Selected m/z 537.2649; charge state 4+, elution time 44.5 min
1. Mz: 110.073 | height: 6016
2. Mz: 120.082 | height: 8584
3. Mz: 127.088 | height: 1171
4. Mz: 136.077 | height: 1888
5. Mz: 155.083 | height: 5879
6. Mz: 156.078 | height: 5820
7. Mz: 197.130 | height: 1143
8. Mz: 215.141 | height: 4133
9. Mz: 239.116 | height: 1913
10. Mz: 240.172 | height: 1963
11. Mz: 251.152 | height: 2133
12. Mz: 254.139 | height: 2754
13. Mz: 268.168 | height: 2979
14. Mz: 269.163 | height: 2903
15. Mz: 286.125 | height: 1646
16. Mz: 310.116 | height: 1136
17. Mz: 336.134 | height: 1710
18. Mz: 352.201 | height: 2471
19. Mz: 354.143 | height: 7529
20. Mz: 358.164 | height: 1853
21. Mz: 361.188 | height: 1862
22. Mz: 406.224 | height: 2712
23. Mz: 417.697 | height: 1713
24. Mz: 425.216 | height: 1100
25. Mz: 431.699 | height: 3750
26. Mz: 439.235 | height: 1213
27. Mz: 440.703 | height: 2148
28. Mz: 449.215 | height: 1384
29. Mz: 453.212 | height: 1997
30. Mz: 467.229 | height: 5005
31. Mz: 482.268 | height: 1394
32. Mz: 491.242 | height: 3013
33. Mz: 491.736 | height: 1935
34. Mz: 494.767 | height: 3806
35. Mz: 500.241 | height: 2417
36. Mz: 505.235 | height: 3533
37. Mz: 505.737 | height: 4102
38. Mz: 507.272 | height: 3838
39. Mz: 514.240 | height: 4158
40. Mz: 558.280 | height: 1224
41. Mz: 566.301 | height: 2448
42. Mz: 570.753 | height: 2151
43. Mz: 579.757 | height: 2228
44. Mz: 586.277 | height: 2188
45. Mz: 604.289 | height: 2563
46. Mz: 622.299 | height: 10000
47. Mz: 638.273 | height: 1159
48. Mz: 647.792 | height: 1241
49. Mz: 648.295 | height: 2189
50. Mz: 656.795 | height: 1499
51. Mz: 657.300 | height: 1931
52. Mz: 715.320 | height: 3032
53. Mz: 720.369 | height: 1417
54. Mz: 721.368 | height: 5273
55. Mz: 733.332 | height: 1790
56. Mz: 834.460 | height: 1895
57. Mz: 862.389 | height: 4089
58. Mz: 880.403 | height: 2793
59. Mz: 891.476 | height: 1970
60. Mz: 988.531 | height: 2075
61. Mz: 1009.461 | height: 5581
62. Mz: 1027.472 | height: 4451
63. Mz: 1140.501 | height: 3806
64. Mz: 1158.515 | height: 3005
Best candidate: ELSHHEFFMPGLVDTHIH
Chance of being right: 99%
Not ruled out: n/a
Chemical formula: C98H140N26O27S
Theoretical neutral mass: 2145.0102 Da
Share of listed intensity explained: 88%
Bonds covered: 14 of 17
From protein: Guanine deaminase (GDA, Q9Y2T3)
Location: 67-84
Organism: Homo sapiens
Neutral mass: 2145.030 Da
Residues the ladder does not order: E1-H4
Peak assignments: immonium H = 110.073 | immonium F = 120.082 | internal-PG-CO = 127.088 | y3 3+ = 136.077 | internal-PG = 155.083 | y1 = 156.078 | a2 = 215.141 | internal-TH = 239.116 | y2-H2O = 251.152 | y4 2+ = 254.139 | internal-PGL = 268.168 | y2 = 269.163 | internal-MPG = 286.125 | internal-DTH-H2O = 336.134 | internal-THI = 352.201 | internal-DTH = 354.143 | b6-H2O 2+ = 358.164 | y6 2+ = 361.188 | y3 = 406.224 | b7-H2O 2+ = 431.699 | a4 = 439.235 | b7 2+ = 440.703 | b4-H2O = 449.215 | internal-VDTH = 453.212 | b4 = 467.229 | internal-PGLVD = 482.268 | y9 2+ = 494.767 | b8-H2O 2+ = 505.235 | b8-H2O 2+ 13C = 505.737 | y4 = 507.272 | b8 2+ = 514.240 | b9-H2O 2+ = 570.753 | b9 2+ = 579.757 | b5-H2O = 586.277 | b5 = 604.289 | y5 = 622.299 | b11-H2O 2+ = 647.792 | b11 2+ = 656.795 | b11 2+ 13C = 657.300 | b6-H2O = 715.320 | y6 = 721.368 | b6 = 733.332 | y7 = 834.460 | b7-H2O = 862.389 | b7 = 880.403 | y8 = 891.476 | y9 = 988.531 | b8-H2O = 1009.461 | b8 = 1027.472 | b9-H2O = 1140.501 | b9 = 1158.515

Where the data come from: The biological material was derived from Homo sapiens. Fragmentation = HCD.